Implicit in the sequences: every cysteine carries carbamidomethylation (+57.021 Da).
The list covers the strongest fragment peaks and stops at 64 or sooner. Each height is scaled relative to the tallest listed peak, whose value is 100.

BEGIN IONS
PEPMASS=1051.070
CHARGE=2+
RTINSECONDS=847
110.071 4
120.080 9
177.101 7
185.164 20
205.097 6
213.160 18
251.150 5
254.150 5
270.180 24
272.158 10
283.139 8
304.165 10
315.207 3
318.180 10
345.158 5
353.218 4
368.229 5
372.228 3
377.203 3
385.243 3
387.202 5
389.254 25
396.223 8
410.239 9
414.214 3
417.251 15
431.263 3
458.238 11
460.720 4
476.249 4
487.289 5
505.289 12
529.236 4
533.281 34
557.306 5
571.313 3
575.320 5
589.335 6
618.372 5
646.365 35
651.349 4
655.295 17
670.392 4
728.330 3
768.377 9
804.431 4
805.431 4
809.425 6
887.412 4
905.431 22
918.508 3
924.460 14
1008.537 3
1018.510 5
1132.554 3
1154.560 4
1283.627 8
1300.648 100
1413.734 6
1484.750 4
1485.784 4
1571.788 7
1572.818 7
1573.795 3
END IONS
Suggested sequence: LVGFISAIPANIHIYDTEK (confident, 99%)
Elemental formula: C98H153N23O28
Matched intensity: 75%
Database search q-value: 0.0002
Observed mass: 2100.125 Da
Assigned peaks:
* 110.071 = imm(H)
* 120.080 = imm(F)
* 177.101 = internal-GF-CO
* 185.164 = a2
* 205.097 = internal-GF
* 213.160 = b2
* 251.150 = internal-IH
* 254.150 = internal-ISA-H2O
* 270.180 = b3
* 272.158 = internal-ISA
* 283.139 = internal-PAN
* 304.165 = internal-VGF
* 318.180 = internal-GFI
* 353.218 = internal-AIPA
* 377.203 = y3
* 385.243 = internal-ISAI
* 389.254 = a4
* 396.223 = internal-IPAN
* 414.214 = internal-HIY
* 417.251 = b4
* 529.236 = internal-HIYD
* 533.281 = internal-PANIH
* 646.365 = internal-PANIHI
* 655.295 = y5
* 670.392 = b7-H2O
* 768.377 = y6
* 887.412 = y7-H2O
* 905.431 = y7
* 1018.510 = y8
* 1132.554 = y9
* 1283.627 = y11-NH3
* 1300.648 = y11
* 1413.734 = y12
* 1484.750 = y13
* 1571.788 = y14

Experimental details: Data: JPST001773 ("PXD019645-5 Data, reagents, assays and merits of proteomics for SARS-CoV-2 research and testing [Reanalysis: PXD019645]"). Protease used: trypsin. Spectra were acquired on Orbitrap Fusion Lumos.